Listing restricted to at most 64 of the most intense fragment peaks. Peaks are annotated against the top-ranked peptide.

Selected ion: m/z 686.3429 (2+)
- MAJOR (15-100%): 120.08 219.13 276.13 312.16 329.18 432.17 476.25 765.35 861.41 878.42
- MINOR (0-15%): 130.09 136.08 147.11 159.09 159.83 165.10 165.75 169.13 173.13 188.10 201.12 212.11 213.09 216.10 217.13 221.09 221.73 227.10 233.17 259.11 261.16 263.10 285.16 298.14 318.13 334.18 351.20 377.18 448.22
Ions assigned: 120.08 (imm. F) | 136.08 (imm. Y) | 188.10 (internal-NT-CO) | 201.12 (y2-H2O) | 216.10 (internal-NT) | 219.13 (y2) | 221.09 (b2) | 233.17 (internal-IF-CO) | 261.16 (internal-IF) | 276.13 (internal-FQ) | 285.16 (internal-GIN) | 318.13 (internal-TTD) | 329.18 (y3-H2O) | 334.18 (b3) | 377.18 (internal-FQT) | 432.17 (internal-NTTD) | 448.22 (b4) | 476.25 (y4-H2O) | 765.35 (b7) | 878.42 (b8)
Call: YGINTTDIFQTV
Conf.: near certain
Chemical formula: C62H94N14O21
Calculated monoisotopic mass: 1370.6718 Da
Intensity explained: 70%
Protein: Transgelin-2 (TAGLN2, P37802)
Protein positions: 103-114
Precursor neutral mass: 1370.671 Da
Order not fixed by the main ion series: Y1-G2, T5-D7, F9-Q10, T11-V12

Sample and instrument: Organism: Homo sapiens. Conditions of this sample: clinical group: ovarian cancer metastasis; extract: ECM enrichment, urea solubilization, trypsin digest. Proteins were cut into peptides with trypsin. Source instrument: Q Exactive.